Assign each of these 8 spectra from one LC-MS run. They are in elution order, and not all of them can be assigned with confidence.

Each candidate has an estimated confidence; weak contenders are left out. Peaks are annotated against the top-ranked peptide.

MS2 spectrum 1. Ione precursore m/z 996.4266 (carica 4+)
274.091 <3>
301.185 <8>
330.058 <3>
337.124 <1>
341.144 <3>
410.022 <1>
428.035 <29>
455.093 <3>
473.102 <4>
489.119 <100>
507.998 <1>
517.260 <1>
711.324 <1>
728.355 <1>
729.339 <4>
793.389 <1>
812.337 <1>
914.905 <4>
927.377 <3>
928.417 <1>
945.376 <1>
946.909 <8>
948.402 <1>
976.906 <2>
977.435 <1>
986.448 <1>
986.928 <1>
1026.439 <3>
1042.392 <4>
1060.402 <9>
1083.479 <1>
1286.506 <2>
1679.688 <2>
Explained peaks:
m/z 301.185: y3
m/z 517.260: y5
m/z 729.339: y7
m/z 945.376: b9
m/z 1060.402: b10
m/z 1286.506: b12
m/z 711.324: y7-H2O
m/z 986.448: y20-H2O++
m/z 812.337: b8-H2O
m/z 1042.392: b10-H2O
m/z 948.402: b18-H3PO4++
Peptide call: EDEKGGDVDDPENQNS[+79.9663]ALVDTDASGGLTKESPDTN[+0.9840]GPK
Assignment confidence: 55%

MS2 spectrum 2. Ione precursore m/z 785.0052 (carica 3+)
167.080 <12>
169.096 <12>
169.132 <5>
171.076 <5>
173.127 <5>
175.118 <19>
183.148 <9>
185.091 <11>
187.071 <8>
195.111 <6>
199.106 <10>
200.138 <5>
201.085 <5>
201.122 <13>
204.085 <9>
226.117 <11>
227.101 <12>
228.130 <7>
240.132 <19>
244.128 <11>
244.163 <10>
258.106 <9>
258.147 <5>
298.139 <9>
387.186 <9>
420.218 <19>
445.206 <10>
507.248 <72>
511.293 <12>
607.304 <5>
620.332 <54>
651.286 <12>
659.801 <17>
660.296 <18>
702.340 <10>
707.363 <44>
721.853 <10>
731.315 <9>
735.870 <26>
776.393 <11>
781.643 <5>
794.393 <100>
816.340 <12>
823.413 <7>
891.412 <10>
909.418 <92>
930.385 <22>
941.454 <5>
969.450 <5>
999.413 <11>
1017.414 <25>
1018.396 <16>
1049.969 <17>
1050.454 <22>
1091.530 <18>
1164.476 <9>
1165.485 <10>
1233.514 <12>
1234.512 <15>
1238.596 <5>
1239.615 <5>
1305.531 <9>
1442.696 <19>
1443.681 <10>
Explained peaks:
m/z 175.118: y1
m/z 420.218: y4
m/z 507.248: y5
m/z 620.332: y6
m/z 707.363: y7
m/z 794.393: y8
m/z 909.418: y9
m/z 244.128: b3
m/z 816.340: b8
m/z 930.385: b9
m/z 1017.414: b10
m/z 1164.476: b11
m/z 891.412: y9-H2O
m/z 1091.530: y11-H3PO4
m/z 1238.596: y12-H3PO4
m/z 1049.969: y20-H3PO4++
m/z 226.117: b3-H2O
m/z 999.413: b10-H2O
m/z 1233.514: b12-H3PO4
m/z 731.315: b14-H3PO4++
m/z 173.127: SL-CO internal
m/z 201.122: SL internal
m/z 1165.485: b11 M+1
m/z 1234.512: b12-H3PO4 M+1
Peptide call: GVSGDRDENSFS[+79.9663]LN[+0.9840]SSLSSSAR
Assignment confidence: 90%
Mods: phosphorylation on S12 and deamidation on N14 | Mass error: +3.0 ppm

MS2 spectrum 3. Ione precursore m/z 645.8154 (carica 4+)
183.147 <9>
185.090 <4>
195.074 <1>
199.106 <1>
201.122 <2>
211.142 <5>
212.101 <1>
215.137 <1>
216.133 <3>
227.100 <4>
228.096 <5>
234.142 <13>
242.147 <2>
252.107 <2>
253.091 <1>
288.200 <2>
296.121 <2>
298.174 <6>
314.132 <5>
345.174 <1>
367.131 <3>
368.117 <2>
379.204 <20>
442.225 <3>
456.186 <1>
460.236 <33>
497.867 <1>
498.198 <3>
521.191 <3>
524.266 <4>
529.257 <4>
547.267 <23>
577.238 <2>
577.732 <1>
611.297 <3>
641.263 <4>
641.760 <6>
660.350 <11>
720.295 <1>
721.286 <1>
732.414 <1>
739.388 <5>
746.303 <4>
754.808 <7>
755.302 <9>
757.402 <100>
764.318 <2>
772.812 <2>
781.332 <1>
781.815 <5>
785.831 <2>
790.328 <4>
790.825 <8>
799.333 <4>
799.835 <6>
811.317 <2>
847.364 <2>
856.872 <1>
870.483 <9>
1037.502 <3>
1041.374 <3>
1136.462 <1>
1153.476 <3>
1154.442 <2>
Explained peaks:
m/z 234.142: y2
m/z 460.236: y4
m/z 547.267: y5
m/z 660.350: y6
m/z 757.402: y7
m/z 379.204: y7++
m/z 870.483: y8
m/z 253.091: b2
m/z 368.117: b3
m/z 228.096: b6+++
m/z 811.317: b7
m/z 1153.476: b10
m/z 577.238: b10++
m/z 641.263: b11++
m/z 720.295: b13++
m/z 799.333: b15++
m/z 216.133: y2-H2O
m/z 345.174: y3-H2O
m/z 442.225: y4-H2O
m/z 529.257: y5-H2O
m/z 739.388: y7-H2O
m/z 754.808: b14-H2O++
m/z 755.302: b14-NH3++
m/z 790.328: b15-H2O++
m/z 790.825: b15-NH3++
m/z 847.364: b16-NH3++
m/z 183.147: LP-CO internal
m/z 185.090: SP internal
m/z 199.106: PE-CO internal
m/z 201.122: LS internal
m/z 211.142: LP internal
m/z 227.100: PE internal
m/z 242.147: IQ internal
m/z 296.121: SPE-H2O internal
m/z 298.174: PLS internal
m/z 314.132: SPE internal
m/z 524.266: PLSPE internal
m/z 611.297: PLSPES internal
m/z 641.760: b11++ M+1
m/z 799.835: b15++ M+1
Peptide call: HN[+0.9840]DGKEENDIQTGSALLPLSPESK
Assignment confidence: 85%
Runners-up: HNDGKEEN[+0.9840]DIQTGSALLPLSPESK, 5%
Mods: deamidation on N2 | Mass error: -1.0 ppm | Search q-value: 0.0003

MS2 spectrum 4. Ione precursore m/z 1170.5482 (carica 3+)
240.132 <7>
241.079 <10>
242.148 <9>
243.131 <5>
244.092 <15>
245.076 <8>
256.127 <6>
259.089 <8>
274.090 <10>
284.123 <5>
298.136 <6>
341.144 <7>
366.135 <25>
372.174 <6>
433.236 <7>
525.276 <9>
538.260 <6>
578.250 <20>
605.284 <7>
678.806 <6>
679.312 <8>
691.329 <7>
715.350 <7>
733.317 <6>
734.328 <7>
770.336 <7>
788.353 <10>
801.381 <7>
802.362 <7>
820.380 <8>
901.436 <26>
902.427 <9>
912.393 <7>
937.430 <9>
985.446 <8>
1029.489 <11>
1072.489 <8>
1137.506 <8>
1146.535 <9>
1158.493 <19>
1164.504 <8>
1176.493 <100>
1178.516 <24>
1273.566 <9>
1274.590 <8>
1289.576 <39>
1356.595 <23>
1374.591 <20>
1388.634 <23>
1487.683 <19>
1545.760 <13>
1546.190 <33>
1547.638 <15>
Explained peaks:
m/z 433.236: y5
m/z 605.284: y7
m/z 734.328: y8
m/z 1176.493: y12
m/z 1289.576: y13
m/z 1388.634: y14
m/z 578.250: b5
m/z 691.329: b6
m/z 820.380: b7
m/z 1158.493: y12-H2O
m/z 985.446: y19-NH3++
m/z 802.362: b7-H2O
m/z 1146.535: b11-H2O
m/z 244.092: DGA internal
m/z 372.174: EIE internal
Peptide call: TM[+15.9949]TVEIEGSTVNDQQLEEVVLPSEEEGDGAGTK isolated at M+2
Assignment confidence: 80%
Runners-up: TM[+15.9949]TVEIEGSTVN[+0.9840]DQQLEEVVLPSEEEGDGAGTK isolated at M+1, 5%

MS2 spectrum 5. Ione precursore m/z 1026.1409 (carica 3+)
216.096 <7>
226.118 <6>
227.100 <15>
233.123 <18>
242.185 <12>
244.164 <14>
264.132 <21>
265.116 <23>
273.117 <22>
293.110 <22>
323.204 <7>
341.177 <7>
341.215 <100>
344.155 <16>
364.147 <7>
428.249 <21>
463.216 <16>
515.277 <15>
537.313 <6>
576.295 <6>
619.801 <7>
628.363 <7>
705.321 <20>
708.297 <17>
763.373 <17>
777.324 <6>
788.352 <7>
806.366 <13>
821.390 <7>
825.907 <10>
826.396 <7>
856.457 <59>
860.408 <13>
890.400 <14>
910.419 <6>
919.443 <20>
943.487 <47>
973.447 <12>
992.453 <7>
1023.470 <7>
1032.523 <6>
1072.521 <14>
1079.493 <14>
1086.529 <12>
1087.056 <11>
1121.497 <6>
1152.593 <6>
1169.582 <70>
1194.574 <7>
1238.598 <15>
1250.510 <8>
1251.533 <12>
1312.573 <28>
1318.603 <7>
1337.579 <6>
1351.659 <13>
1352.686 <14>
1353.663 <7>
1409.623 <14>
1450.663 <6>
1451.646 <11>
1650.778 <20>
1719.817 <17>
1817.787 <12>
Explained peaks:
m/z 244.164: y2
m/z 341.215: y3
m/z 428.249: y4
m/z 515.277: y5
m/z 628.363: y6
m/z 856.457: y8
m/z 943.487: y9
m/z 1072.521: y10
m/z 1169.582: y11
m/z 216.096: b3
m/z 344.155: b4
m/z 806.366: b8
m/z 919.443: b9
m/z 1032.523: b10
m/z 323.204: y3-H2O
m/z 576.295: y11-H2O++
m/z 1238.598: y12-H3PO4
m/z 619.801: y12-H3PO4++
m/z 1650.778: y16-H3PO4
m/z 825.907: y16-H3PO4++
m/z 1817.787: y17-H3PO4
m/z 973.447: y18-H3PO4++
m/z 1086.529: y20-H3PO4++
m/z 1450.663: y26-NH3++
m/z 788.352: b8-H2O
m/z 227.100: PE internal
m/z 242.185: LK internal
m/z 273.117: SGQ internal
m/z 364.147: SFE internal
m/z 463.216: SFEV internal
Peptide call: ASGQSFEVILKS[+79.9663]PSDLS[+79.9663]PESPMLSSPPK isolated at M+1
Assignment confidence: 95%
Mods: phosphorylation on S12 and phosphorylation on S17

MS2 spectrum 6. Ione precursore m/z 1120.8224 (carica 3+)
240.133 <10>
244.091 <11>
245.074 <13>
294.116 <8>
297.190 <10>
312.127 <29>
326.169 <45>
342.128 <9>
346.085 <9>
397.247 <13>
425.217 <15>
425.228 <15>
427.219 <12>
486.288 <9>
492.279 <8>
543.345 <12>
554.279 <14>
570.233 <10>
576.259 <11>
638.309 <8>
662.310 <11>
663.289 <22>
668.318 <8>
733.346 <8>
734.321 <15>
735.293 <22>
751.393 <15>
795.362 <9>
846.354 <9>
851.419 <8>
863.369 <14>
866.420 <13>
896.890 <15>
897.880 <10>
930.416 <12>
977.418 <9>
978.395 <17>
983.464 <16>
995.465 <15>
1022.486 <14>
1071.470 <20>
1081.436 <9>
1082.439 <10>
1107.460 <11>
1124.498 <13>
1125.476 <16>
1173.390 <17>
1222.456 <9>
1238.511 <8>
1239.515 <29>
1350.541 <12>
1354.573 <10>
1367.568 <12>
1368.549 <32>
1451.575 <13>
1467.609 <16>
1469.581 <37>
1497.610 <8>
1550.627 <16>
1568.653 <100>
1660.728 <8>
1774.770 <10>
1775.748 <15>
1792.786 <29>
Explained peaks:
m/z 576.259: y5
m/z 663.289: y6
m/z 734.321: y7
m/z 863.369: y8
m/z 978.395: y9
m/z 1125.476: y10
m/z 1368.549: y12
m/z 1467.609: y13
m/z 1792.786: y16
m/z 896.890: y16++
m/z 297.190: b3
m/z 638.309: b6
m/z 751.393: b7
m/z 866.420: b8
m/z 995.465: b9
m/z 1124.498: b10
m/z 1239.515: b11
m/z 1354.573: b12
m/z 1469.581: b13
m/z 735.293: b13++
m/z 1568.653: b14
m/z 1107.460: y10-H2O
m/z 1350.541: y12-H2O
m/z 1774.770: y16-H2O
m/z 1775.748: y16-NH3
m/z 1451.575: b13-H2O
m/z 1550.627: b14-H2O
m/z 244.091: EN internal
m/z 245.074: ED internal
m/z 326.169: PDL internal
m/z 342.128: PED internal
m/z 346.085: DDD internal
m/z 554.279: PDLVE internal
m/z 570.233: PEDID internal
m/z 668.318: PDLVEN internal
Peptide call: APKPEDIDEEDDDVPDLVENFDEASKNEAN[+0.9840]
Assignment confidence: 80%
Runners-up: APKPEDIDEEDDDVPDLVENFDEASKN[+0.9840]EAN, 20%

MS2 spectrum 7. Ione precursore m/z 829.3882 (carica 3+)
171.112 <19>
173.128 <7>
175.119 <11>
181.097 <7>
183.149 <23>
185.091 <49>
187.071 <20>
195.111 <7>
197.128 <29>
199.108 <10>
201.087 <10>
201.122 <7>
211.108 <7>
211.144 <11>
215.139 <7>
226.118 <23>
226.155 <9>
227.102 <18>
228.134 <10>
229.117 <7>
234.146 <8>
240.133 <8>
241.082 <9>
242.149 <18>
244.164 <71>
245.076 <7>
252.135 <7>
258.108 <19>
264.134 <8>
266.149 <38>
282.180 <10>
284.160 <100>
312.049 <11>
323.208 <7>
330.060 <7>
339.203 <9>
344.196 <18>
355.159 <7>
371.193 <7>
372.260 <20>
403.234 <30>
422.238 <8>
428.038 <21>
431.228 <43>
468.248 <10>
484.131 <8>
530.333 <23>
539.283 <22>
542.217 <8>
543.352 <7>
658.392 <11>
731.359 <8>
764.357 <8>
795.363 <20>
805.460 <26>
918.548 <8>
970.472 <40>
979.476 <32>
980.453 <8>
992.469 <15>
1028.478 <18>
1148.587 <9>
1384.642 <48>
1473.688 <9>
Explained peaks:
m/z 244.164: y2
m/z 372.260: y3
m/z 530.333: y5
m/z 658.392: y6
m/z 805.460: y7
m/z 403.234: y7++
m/z 918.548: y8
m/z 1148.587: y10
m/z 1028.478: y19++
m/z 185.091: b2
m/z 284.160: b3
m/z 431.228: b4
m/z 226.155: y2-H2O
m/z 979.476: y19-H3PO4++
m/z 266.149: b3-H2O
m/z 171.112: LG internal
m/z 187.071: GE internal
m/z 197.128: PV internal
m/z 201.087: EA internal
m/z 201.122: DL-CO internal
m/z 229.117: DL internal
m/z 242.149: ALG internal
m/z 258.108: GEA internal
m/z 282.180: PAL internal
m/z 339.203: PALG internal
m/z 344.196: PVF internal
m/z 371.193: ALGE internal
m/z 468.248: PALGE internal
m/z 539.283: PALGEA internal
Peptide call: SPVFPALGEASS[+79.9663]DDDLFQSAKPK
Assignment confidence: 45%
Runners-up: SPVFPALGEAS[+79.9663]SDDDLFQSAKPK, 45%

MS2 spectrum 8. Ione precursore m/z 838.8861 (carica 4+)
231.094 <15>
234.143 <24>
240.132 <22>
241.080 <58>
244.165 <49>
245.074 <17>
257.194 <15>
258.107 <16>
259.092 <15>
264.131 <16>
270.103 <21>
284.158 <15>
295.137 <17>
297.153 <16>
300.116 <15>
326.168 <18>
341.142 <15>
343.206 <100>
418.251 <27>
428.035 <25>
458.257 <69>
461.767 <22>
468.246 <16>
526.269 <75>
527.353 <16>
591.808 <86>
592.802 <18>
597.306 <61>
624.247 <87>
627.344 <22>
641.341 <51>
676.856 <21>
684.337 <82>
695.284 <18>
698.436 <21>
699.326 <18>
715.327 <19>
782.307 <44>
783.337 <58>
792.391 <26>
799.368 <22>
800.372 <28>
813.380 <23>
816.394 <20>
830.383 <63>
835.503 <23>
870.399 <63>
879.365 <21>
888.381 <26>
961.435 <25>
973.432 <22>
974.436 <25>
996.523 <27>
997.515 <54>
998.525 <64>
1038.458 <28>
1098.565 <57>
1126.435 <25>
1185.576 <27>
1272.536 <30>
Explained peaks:
m/z 343.206: y3
m/z 624.247: y6
m/z 695.284: y7
m/z 782.307: y8
m/z 1126.435: y12
m/z 879.365: y18++
m/z 698.436: b6
m/z 835.503: b7
m/z 418.251: b7++
m/z 461.767: b8++
m/z 591.808: b10++
m/z 641.341: b11++
m/z 676.856: b12++
m/z 526.269: y6-H3PO4
m/z 597.306: y7-H3PO4
m/z 684.337: y8-H3PO4
m/z 813.380: y9-H3PO4
m/z 870.399: y10-H3PO4
m/z 1272.536: y14-H3PO4
m/z 830.383: y18-H3PO4++
m/z 231.094: ET internal
m/z 245.074: ED internal
Peptide call: KLETLLHSMEVAQN[+0.9840]GMAKEDGTGESAGGS[+79.9663]PAR
Assignment confidence: 65%
Runners-up: KLETLLHSMEVAQNGMAKEDGTGESAGGS[+79.9663]PAR isolated at M+1, 25%

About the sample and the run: The study covers Macaca mulatta and Rattus norvegicus. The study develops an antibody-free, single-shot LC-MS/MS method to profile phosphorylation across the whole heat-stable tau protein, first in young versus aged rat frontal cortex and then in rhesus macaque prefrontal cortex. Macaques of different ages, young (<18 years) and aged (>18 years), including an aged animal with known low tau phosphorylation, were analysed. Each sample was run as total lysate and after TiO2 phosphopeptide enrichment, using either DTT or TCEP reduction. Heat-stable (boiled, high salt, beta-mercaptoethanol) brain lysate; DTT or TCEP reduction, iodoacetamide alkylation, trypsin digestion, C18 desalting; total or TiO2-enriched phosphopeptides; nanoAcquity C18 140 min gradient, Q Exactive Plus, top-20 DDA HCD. The sample: material: dorsolateral prefrontal cortex; time: 7 years of age; age group: young; extract: heat-stable fraction, TiO2 phosphopeptide enrichment. The digesting enzyme was trypsin.